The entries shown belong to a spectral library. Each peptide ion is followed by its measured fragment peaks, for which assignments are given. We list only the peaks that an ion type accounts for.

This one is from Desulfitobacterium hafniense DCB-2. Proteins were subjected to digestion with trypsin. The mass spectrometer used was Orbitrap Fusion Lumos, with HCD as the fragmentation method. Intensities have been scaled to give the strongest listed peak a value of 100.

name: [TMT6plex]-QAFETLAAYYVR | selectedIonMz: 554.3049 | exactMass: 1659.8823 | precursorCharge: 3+
m/z        intensity  annotation
102.06     9          immonium E
120.08     41         immonium F
136.08     53         immonium Y
158.09     8          y1-NH3+
175.12     40         y1+
230.17     32         whole tag
257.16     17         y2-NH3+
306.15     13         int(AAY)
358.23     39         b1+
398.17     8          int(AYY)
401.27     10         a2+
420.23     13         y3-NH3+
429.27     87         b2+
437.25     35         y3+
548.34     12         a3+
576.34     67         b3+
600.32     48         y4+
643.34     9          y11-H2O++
671.35     73         y5+
677.39     12         a4+
705.38     94         b4+
742.39     100        y6+
778.43     11         a5+
788.42     69         b5-H2O+
806.43     77         b5+
855.48     14         y7+
956.52     11         y8+
Probability: 99%

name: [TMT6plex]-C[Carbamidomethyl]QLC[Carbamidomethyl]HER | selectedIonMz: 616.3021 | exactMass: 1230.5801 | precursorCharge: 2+
m/z        intensity  annotation
110.07     75         immonium H
175.12     97         y1+
230.17     83         whole tag
362.21     33         a1+
390.20     49         b1+
518.26     54         b2+
631.35     100        b3+
791.38     91         b4+
Probability: 90%

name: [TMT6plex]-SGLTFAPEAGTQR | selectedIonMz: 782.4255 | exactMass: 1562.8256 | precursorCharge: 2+
m/z        intensity  annotation
175.12     41         y1+
199.11     10         int(PE-CO)
227.10     20         int(PE)
230.17     70         whole tag
286.15     17         y2-NH3+
289.21     11         a1+
298.14     19         int(APE)
317.20     20         b1+
374.23     34         b2+
444.22     10         y4-NH3+
459.32     41         a3+
461.25     9          y4+
487.31     43         b3+
532.29     50         y5+
560.36     11         a4+
570.35     14         b4-H2O+
588.36     45         b4+
707.43     21         a5+
717.42     16         b5-H2O+
735.43     68         b5+
741.36     20         y7-NH3+
758.38     37         y7+
773.42     16         p-H2O++
778.47     13         a6+
806.47     100        b6+
829.42     24         y8+
976.49     24         y9+
1032.56    25         b8+
1077.54    44         y10+
1190.62    10         y11+
1247.64    30         y12+
Probability: 99%